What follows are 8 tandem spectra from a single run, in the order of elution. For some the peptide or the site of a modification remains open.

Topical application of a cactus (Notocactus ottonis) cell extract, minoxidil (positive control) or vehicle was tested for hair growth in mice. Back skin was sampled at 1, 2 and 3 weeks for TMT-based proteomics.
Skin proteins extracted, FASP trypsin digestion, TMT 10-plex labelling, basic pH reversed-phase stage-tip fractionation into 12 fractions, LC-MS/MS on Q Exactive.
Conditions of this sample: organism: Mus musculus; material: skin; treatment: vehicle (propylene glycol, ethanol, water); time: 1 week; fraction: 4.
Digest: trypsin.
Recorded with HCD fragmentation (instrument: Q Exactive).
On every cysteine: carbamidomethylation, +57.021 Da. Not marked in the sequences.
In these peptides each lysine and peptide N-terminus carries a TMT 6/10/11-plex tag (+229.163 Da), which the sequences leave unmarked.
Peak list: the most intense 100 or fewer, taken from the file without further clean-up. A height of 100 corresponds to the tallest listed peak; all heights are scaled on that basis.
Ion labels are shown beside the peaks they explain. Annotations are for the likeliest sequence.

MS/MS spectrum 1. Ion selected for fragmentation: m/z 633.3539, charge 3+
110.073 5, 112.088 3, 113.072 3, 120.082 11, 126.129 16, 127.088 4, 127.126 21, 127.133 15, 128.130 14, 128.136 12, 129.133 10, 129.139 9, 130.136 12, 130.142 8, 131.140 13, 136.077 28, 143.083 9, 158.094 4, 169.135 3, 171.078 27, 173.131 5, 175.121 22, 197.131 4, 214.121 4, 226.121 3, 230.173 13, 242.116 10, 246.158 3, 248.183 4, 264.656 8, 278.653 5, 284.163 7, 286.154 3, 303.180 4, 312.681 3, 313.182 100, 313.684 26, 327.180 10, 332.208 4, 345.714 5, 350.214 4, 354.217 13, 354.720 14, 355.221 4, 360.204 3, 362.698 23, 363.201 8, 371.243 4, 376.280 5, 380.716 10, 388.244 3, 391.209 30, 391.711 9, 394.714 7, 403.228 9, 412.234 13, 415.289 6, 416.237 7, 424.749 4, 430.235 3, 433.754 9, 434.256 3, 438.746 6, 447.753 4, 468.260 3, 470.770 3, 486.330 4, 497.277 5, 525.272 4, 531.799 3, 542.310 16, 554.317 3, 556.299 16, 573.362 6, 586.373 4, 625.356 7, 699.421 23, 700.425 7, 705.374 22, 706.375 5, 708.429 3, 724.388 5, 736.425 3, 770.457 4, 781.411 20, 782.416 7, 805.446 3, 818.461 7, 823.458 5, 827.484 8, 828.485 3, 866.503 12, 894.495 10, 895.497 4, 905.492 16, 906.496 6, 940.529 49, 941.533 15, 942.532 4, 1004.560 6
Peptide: no confident match

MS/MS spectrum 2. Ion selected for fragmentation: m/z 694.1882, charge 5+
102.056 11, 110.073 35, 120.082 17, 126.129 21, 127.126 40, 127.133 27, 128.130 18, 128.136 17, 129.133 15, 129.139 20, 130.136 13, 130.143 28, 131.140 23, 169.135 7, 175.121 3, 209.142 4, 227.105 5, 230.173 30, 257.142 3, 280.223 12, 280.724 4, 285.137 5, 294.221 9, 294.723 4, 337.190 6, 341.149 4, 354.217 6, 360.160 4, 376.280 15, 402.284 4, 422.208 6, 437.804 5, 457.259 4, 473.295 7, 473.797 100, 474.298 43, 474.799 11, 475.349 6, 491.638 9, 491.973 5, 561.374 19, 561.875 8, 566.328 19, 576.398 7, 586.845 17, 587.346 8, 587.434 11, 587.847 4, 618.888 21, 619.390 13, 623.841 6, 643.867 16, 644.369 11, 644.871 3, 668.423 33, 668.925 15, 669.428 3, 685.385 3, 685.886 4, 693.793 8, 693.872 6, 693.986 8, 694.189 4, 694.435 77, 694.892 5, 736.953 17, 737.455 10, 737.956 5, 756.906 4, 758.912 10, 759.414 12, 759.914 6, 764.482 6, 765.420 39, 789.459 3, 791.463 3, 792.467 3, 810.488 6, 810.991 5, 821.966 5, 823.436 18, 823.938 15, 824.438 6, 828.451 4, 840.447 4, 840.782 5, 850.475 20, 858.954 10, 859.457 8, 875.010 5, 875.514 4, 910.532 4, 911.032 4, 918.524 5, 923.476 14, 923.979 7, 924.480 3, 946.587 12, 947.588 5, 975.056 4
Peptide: no confident match

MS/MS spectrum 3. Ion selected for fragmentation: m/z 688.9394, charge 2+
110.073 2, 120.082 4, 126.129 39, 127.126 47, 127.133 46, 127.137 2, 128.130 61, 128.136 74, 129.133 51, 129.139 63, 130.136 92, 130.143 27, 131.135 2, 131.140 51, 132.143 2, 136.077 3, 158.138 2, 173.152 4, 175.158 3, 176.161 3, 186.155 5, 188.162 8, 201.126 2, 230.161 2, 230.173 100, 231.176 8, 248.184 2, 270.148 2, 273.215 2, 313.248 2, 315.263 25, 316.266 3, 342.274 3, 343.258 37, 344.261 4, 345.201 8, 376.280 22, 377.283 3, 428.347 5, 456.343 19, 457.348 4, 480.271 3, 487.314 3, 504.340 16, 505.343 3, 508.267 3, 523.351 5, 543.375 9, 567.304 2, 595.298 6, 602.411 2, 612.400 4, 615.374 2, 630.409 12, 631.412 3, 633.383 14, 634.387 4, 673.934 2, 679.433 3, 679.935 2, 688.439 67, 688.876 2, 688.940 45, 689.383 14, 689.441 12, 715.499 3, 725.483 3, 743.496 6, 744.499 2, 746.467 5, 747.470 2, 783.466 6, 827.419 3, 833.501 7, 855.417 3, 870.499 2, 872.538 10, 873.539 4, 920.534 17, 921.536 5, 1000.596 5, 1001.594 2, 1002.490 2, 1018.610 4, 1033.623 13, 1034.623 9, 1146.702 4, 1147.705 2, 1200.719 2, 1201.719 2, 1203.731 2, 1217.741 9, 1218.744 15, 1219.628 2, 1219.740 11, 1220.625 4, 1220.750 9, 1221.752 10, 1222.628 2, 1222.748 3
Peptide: no peptide assigned

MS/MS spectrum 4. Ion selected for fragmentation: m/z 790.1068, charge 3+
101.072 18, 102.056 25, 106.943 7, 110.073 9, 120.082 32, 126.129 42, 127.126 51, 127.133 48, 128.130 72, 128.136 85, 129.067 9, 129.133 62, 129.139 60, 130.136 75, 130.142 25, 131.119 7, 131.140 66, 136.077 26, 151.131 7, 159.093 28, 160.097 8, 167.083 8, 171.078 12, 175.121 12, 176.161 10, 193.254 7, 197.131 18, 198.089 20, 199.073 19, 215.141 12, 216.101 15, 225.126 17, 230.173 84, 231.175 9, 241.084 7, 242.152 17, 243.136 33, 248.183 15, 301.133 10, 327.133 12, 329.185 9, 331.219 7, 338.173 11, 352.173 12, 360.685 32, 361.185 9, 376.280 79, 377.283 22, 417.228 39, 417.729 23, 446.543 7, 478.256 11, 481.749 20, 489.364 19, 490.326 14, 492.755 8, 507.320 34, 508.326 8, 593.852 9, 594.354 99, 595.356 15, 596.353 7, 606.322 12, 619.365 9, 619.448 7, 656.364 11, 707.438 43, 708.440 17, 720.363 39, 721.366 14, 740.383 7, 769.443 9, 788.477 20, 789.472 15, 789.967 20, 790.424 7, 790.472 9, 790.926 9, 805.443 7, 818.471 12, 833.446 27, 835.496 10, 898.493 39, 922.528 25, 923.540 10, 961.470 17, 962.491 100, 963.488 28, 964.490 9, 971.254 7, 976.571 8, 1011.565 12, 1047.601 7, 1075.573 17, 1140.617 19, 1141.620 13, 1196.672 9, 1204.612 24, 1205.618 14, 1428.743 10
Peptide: unidentified

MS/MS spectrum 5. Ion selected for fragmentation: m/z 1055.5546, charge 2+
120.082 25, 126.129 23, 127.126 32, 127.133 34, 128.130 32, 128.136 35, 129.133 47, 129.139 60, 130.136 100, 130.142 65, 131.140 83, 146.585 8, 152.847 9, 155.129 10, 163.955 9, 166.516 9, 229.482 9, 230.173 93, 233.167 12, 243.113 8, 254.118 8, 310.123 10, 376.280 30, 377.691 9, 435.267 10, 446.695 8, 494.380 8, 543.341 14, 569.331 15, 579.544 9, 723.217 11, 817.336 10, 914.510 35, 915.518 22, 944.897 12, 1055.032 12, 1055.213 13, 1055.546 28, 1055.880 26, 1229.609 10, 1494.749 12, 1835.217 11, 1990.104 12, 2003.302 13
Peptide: no peptide assigned

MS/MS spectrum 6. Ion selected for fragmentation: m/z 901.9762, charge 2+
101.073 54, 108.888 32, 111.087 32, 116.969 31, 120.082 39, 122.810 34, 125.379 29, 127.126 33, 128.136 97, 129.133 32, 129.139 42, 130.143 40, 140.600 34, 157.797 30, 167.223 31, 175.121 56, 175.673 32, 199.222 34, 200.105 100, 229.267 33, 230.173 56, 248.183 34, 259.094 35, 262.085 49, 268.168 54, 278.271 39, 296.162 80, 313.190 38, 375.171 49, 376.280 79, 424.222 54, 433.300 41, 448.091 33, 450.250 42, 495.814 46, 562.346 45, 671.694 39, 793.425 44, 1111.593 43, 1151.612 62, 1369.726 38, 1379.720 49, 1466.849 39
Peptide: unknown

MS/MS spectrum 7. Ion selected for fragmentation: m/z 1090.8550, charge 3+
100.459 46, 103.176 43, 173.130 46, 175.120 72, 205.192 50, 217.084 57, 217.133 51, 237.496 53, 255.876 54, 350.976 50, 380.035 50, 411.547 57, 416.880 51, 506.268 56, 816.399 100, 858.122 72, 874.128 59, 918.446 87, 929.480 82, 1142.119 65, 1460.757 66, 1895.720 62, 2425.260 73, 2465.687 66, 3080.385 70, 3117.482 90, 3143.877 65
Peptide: no confident match

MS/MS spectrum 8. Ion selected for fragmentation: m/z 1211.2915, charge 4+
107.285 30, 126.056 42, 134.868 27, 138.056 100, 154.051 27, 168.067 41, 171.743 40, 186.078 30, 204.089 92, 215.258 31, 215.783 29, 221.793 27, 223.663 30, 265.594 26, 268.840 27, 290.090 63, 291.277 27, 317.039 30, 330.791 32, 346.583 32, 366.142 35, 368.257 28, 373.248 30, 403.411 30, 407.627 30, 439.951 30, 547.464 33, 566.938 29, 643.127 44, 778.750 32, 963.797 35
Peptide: unassigned